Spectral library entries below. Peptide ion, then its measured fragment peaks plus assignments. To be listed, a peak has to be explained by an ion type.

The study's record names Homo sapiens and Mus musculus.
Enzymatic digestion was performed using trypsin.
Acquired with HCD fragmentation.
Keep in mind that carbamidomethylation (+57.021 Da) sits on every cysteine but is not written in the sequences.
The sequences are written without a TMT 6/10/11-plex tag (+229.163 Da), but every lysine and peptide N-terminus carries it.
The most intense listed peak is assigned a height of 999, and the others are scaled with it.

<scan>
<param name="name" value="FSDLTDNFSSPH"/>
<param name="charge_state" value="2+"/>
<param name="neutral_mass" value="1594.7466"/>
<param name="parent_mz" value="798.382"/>
<peak_list>
<ion mz="110.071" intensity="188" ann="H immonium"/>
<ion mz="120.081" intensity="146" ann="F immonium"/>
<ion mz="156.077" intensity="739" ann="y1"/>
<ion mz="230.170" intensity="999" ann="cleaved tag"/>
<ion mz="235.119" intensity="723" ann="y2-H2O"/>
<ion mz="253.129" intensity="757" ann="y2"/>
<ion mz="340.162" intensity="61" ann="y3"/>
<ion mz="349.244" intensity="61" ann="a1"/>
<ion mz="377.237" intensity="130" ann="b1"/>
<ion mz="409.179" intensity="32" ann="y4-H2O"/>
<ion mz="427.189" intensity="56" ann="y4"/>
<ion mz="464.270" intensity="67" ann="b2"/>
<ion mz="579.296" intensity="504" ann="b3"/>
<ion mz="664.389" intensity="55" ann="a4"/>
<ion mz="674.366" intensity="43" ann="b4-H2O"/>
<ion mz="692.379" intensity="318" ann="b4"/>
<ion mz="775.421" intensity="52" ann="b5-H2O"/>
<ion mz="793.427" intensity="146" ann="b5"/>
<ion mz="908.451" intensity="475" ann="b6"/>
<ion mz="994.503" intensity="32" ann="a7"/>
<ion mz="1022.498" intensity="352" ann="b7"/>
<ion mz="1141.565" intensity="109" ann="a8"/>
<ion mz="1169.567" intensity="161" ann="b8"/>
<ion mz="1238.590" intensity="92" ann="b9-H2O"/>
<ion mz="1256.603" intensity="119" ann="b9"/>
<ion mz="1325.610" intensity="77" ann="b10-H2O"/>
</peak_list>
</scan>
How sure: 0.99